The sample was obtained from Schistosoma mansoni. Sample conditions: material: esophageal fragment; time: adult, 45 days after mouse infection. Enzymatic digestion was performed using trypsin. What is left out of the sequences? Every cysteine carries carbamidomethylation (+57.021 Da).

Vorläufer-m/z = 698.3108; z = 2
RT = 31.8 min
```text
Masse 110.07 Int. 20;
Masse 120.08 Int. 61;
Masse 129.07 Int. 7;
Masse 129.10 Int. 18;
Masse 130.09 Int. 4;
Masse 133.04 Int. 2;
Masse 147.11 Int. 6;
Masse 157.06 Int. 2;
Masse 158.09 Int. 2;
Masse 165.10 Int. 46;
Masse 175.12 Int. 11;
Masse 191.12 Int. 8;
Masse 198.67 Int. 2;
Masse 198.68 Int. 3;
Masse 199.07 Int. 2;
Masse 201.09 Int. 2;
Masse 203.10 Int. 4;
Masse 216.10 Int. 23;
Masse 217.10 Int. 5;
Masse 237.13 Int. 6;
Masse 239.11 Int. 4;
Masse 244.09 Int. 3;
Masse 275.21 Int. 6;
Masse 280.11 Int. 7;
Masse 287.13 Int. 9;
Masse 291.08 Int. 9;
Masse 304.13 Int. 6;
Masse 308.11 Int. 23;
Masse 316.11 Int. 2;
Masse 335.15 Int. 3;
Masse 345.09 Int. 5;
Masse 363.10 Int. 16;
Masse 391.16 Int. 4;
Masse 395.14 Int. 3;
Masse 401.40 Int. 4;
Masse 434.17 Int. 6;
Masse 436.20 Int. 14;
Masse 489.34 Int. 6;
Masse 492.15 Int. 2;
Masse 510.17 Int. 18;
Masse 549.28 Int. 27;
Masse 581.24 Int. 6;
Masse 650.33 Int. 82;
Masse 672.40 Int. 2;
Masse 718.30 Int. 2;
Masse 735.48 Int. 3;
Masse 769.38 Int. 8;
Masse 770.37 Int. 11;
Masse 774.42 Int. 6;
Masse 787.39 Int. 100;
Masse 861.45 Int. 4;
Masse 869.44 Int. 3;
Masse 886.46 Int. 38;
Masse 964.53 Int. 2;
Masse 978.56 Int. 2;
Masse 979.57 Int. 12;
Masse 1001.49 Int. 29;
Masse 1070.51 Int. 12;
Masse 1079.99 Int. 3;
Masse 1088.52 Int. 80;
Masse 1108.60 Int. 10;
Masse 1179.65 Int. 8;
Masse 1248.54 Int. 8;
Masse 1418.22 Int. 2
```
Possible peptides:
* FCSDVHTLTCR (prob. 99%)
Bond coverage: 10 of 10
Measured neutral mass: 1394.607 Da
Order not shown by the fragments: none
Peak assignments: y1 (175.12), y2 (335.15), y3 (436.20), y4 (549.28), y5 (650.33), y6 (787.39), y7 (886.46), y8 (1001.49), y9 (1088.52), y10 (1248.54), b2 (308.11), b3 (395.14), b4 (510.17), y1-NH3 (158.09), y6-H2O (769.38), y6-NH3 (770.37), y7-NH3 (869.44), y9-H2O (1070.51), b4-H2O (492.15), a2 (280.11), int. VH (237.13), int. HT (239.11), int. CSD-H2O (345.09), int. CSD (363.10), H immonium (110.07), F immonium (120.08), C(cam) immonium (133.04)
Probable second peptide in the scan: TNAENEFVTIKK (2+, m/z 697.37): y1 (147.11), b2 (216.10), y2 (275.21), b3 (287.13), y4 (489.34), y6 (735.48), y8 (978.56)